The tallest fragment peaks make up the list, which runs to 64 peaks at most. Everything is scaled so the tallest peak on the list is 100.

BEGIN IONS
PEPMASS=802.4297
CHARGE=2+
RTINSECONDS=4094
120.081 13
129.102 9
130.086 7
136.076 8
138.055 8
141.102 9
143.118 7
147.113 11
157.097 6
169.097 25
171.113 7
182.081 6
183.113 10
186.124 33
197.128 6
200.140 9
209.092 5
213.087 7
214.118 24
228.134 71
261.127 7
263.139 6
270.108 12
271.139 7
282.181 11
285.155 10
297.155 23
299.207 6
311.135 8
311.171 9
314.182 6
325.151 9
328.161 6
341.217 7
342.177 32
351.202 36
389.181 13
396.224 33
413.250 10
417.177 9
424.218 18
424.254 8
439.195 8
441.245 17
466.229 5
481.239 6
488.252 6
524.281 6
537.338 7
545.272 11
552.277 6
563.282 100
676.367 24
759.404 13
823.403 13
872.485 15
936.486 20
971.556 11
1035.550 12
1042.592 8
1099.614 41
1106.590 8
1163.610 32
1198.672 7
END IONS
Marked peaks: 563.282 [y5] | 228.134 [b3] | 1099.614 [y11-CH4SO] | 351.202 [y3] | 186.124 [int NV-CO] | 342.177 [b4] | 1163.610 [y11] | 214.118 [int NV] | 676.367 [y6] | 936.486 [y8] | 424.218 [b5-NH3] | 441.245 [b5] | 872.485 [y8-CH4SO] | 759.404 [y7-CH4SO] | 120.081 [immonium F] | 823.403 [y7] | 270.108 [int PDG] | 1035.550 [y9] | 545.272 [y5-H2O] | 971.556 [y9-CH4SO] | 147.113 [y1] | 285.155 [int GLN] | 413.250 [a5] | 200.140 [a3] | 325.151 [b4-NH3] | 417.177 [int PDGF] | 129.102 [y1-H2O] | 1106.590 [y10] | 1042.592 [y10-CH4SO] | 261.127 [int LM(ox)] | 341.217 [int GAVL] | 143.118 [int GL-CO] | 130.086 [y1-NH3] | 271.139 [int NVG] | 213.087 [int PD] | 171.113 [int GL] | 314.182 [a4] | 552.277 [b7-NH3] | 481.239 [b6-NH3] | 157.097 [int VG] | 466.229 [y4]
Top candidate: GGLNVGAVLM(ox)LPDGFK, probability 0.99
Formula: C72H118N18O21S
Precursor mass error: +0.6 ppm
Intensity explained: 75%
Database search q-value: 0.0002
Protein: Cytochrome f (petA, Q31NV8)
Position in protein: 108-123
Protein's organism: Synechococcus elongatus
Residues whose order the peaks leave open: G1-L3, G14-F15

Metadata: Species: Synechococcus elongatus PCC 7942 = FACHB-805. Recorded for this sample: strain: PCC 7942; material: isolated thylakoid membranes; genotype: wild type; medium: BG11; treatment: growth light (40 µmol photons m-2 s-1); time: 14 days. The protease here was trypsin. Spectra from Q Exactive.